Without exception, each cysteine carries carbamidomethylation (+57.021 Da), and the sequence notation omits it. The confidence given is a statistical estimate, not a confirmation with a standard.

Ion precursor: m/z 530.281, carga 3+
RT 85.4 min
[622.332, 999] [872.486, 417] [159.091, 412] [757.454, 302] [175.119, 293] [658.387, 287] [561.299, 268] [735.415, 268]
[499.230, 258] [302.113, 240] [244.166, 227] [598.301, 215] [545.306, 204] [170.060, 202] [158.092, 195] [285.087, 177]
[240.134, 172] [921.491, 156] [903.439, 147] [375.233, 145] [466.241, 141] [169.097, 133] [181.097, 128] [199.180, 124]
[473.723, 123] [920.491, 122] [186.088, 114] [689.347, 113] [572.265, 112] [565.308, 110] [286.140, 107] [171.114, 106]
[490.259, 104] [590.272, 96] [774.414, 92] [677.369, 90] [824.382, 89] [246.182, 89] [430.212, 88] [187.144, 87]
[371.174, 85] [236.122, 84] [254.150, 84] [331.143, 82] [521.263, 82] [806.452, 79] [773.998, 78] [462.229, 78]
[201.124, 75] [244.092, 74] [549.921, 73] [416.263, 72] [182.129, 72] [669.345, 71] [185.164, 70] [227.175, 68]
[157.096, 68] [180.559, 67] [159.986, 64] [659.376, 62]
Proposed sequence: PAAMQVANALGVQYR
Posterior probability: 0.99
Chemical formula: C69H113N21O20S; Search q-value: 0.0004; Order not fixed by the main ion series: P1-A2, Q13-Y14
Annotated peaks: 158.092 [y1-NH3], 169.097 [b2], 175.119 [y1], 240.134 [b3], 331.143 [int AMQ], 371.174 [b4], 430.212 [int AMQV], 466.241 [y3], 499.230 [b5], 565.308 [y4], 598.301 [b6], 622.332 [y5], 669.345 [b7], 735.415 [y6], 806.452 [y7], 920.491 [y8]

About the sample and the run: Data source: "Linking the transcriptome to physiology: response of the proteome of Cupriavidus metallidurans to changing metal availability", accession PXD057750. Sample from Cupriavidus metallidurans CH34. The sample: medium: Tris-buffered mineral salt medium with sodium gluconate. Proteins were cut into peptides with trypsin. MS instrument: Orbitrap Exploris 480 | fragmentation: HCD.